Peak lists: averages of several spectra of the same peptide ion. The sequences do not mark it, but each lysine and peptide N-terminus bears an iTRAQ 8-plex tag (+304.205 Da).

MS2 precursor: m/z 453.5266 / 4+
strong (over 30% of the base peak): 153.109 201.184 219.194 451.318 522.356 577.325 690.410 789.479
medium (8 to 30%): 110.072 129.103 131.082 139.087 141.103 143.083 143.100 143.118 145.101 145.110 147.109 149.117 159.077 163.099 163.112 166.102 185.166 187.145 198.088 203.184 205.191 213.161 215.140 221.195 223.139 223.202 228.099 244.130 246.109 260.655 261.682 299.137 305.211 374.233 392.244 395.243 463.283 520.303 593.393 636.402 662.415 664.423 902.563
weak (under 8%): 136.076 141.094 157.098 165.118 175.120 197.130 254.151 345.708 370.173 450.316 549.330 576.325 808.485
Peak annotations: [(451.318, "y1 +K"), (522.356, "y2 +A"), (261.682, "y2^2+"), (593.393, "y3 +A"), (808.485, "y6 +GSA"), (392.244, "b1 +S"), (463.283, "b2 +A"), (520.303, "b3 +G"), (577.325, "b4 +G"), (690.410, "b5 +I"), (789.479, "b6 +V"), (902.563, "b7 +L"), (549.330, "a4"), (662.415, "a5"), (131.082, "internal TG-28"), (143.083, "internal AA"), (159.077, "internal TG"), (185.166, "internal IV-28"), (187.145, "internal LT-28"), (197.130, "internal LT-18"), (213.161, "internal IV"), (215.140, "internal LT"), (228.099, "internal TGS-18"), (246.109, "internal TGS"), (305.211, "tag ion")]
Top candidate: SAGGIVLTGSAAAK (secure, 99%)
Modifications: only the fixed ones
Chemical formula: C65[13C]14H139N21[15N]2O24
Monoisotopic mass: 1810.0774 Da
Bonds covered: 11 of 13
Source protein: Co-chaperonin GroES (groES, P0A6F9)
Organism: Escherichia coli
Stretches of unproven order: G9-A11

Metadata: The biological material was derived from Escherichia coli. Method used for fragmentation: HCD.